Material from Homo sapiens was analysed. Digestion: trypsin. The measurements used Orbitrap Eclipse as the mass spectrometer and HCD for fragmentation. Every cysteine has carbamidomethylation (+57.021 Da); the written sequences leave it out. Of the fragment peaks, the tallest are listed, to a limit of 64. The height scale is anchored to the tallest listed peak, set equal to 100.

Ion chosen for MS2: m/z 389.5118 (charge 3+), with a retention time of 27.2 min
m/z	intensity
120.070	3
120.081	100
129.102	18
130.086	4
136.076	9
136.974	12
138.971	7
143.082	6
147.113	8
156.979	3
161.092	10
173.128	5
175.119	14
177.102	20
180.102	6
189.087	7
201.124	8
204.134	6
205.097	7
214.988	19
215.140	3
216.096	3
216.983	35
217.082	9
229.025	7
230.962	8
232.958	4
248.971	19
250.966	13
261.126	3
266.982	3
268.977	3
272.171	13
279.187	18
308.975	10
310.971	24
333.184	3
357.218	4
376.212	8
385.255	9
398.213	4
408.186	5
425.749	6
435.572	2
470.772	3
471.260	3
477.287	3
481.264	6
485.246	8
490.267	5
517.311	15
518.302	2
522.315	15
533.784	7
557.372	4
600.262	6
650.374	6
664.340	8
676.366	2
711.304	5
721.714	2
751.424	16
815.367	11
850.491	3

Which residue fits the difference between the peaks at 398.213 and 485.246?
That is a gap of 87.033, so it matches serine (S) (residue mass 87.032).

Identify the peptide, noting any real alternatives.
FGFSQDSGHGK
Reliability: 0.99

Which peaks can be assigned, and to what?
120.081 (imm. F), 129.102 (y1-H2O), 130.086 (y1-NH3), 147.113 (y1), 177.102 (a2), 204.134 (y2), 205.097 (b2), 398.213 (y4), 408.186 (y8++), 485.246 (y5), 711.304 (y7-NH3), 815.367 (y8)

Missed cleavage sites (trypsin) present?
It has none.

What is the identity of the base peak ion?
The ion imm. F accounts for m/z 120.081: the immonium ion of phenylalanine.